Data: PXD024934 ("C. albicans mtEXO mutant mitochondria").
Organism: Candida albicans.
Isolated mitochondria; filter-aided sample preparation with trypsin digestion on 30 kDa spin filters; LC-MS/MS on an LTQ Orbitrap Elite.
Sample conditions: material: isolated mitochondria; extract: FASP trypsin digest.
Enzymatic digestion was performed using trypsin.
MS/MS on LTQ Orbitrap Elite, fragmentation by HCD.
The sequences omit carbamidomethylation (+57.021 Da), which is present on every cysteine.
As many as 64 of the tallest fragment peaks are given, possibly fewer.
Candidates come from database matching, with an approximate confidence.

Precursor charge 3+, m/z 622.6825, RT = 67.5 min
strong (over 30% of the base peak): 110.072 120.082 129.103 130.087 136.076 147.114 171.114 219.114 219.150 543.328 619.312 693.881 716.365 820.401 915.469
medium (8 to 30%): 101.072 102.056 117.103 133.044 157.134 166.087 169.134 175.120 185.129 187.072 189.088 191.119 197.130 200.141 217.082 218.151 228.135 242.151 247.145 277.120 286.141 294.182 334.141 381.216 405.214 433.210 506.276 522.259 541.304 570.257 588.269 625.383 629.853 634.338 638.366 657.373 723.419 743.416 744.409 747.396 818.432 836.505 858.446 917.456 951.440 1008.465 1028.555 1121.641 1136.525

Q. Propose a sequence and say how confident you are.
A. VQLRPEILGDHQVYAK (confident, 99%)

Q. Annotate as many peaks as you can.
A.
imm. Q: 101.07
imm. E: 102.06
imm. H: 110.07
y1-H2O: 129.10
y1-NH3: 130.09
imm. Y: 136.08
y1: 147.11
a2: 200.14
y2: 218.15
b2: 228.14
int. LGD: 286.14
y3: 381.22
b11 2+: 629.85
b12 2+: 693.88
b6: 723.42
b13 2+: 743.42
b7: 836.51
y8: 917.46
b10: 1121.64

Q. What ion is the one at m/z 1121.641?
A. For m/z 1121.641, the assignment is b10: the first 10 residues (VQLRPEILGD), charge 1+.

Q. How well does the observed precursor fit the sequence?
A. Expected m/z 622.6793; deviation +5.2 ppm.

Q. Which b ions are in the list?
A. b2, b6, b7, b10, b11, b12 and b13.

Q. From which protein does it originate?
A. Fructose-bisphosphate aldolase (FBA1, Q9URB4), residues 234 to 249.